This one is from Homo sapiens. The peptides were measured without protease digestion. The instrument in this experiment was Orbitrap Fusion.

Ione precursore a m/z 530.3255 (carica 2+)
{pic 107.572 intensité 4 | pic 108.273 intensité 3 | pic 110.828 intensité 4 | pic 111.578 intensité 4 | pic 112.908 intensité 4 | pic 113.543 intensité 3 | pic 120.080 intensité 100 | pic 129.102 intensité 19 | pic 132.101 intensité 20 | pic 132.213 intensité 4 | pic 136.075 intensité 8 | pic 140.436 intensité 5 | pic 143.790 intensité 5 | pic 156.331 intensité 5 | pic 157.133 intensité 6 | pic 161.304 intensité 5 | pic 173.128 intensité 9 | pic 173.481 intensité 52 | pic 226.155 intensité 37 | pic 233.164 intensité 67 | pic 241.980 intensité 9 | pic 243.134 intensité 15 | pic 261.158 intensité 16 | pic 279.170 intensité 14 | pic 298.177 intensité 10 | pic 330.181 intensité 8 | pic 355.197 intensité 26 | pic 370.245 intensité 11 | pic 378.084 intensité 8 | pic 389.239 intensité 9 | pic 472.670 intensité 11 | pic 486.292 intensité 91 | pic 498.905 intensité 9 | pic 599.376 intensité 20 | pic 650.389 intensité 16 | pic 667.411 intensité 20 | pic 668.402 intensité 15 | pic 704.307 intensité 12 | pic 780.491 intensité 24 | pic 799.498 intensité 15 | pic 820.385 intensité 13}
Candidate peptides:
1) FISLLPKEL, likely
2) FLSILPKEL, unlikely
Peak labels (top candidate):
{pic 107.572 intensité 4 (unknown) | pic 108.273 intensité 3 (unknown) | pic 110.828 intensité 4 (unknown) | pic 111.578 intensité 4 (unknown) | pic 112.908 intensité 4 (unknown) | pic 113.543 intensité 3 (unknown) | pic 120.080 intensité 100 (immonium F) | pic 129.102 intensité 19 (unknown) | pic 132.101 intensité 20 (y1+) | pic 132.213 intensité 4 (unknown) | pic 136.075 intensité 8 (unknown) | pic 140.436 intensité 5 (unknown) | pic 143.790 intensité 5 (unknown) | pic 156.331 intensité 5 (unknown) | pic 157.133 intensité 6 (unknown) | pic 161.304 intensité 5 (unknown) | pic 173.128 intensité 9 (unknown) | pic 173.481 intensité 52 (unknown) | pic 226.155 intensité 37 (int PK) | pic 233.164 intensité 67 (a2+) | pic 241.980 intensité 9 (unknown) | pic 243.134 intensité 15 (y2-H2O+) | pic 261.158 intensité 16 (b2+) | pic 279.170 intensité 14 (unknown) | pic 298.177 intensité 10 (unknown) | pic 330.181 intensité 8 (b3-H2O+) | pic 355.197 intensité 26 (int PKE) | pic 370.245 intensité 11 (unknown) | pic 378.084 intensité 8 (unknown) | pic 389.239 intensité 9 (y3+) | pic 472.670 intensité 11 (unknown) | pic 486.292 intensité 91 (y4+) | pic 498.905 intensité 9 (unknown) | pic 599.376 intensité 20 (y5+) | pic 650.389 intensité 16 (unknown) | pic 667.411 intensité 20 (unknown) | pic 668.402 intensité 15 (unknown) | pic 704.307 intensité 12 (unknown) | pic 780.491 intensité 24 (unknown) | pic 799.498 intensité 15 (b7+) | pic 820.385 intensité 13 (unknown)}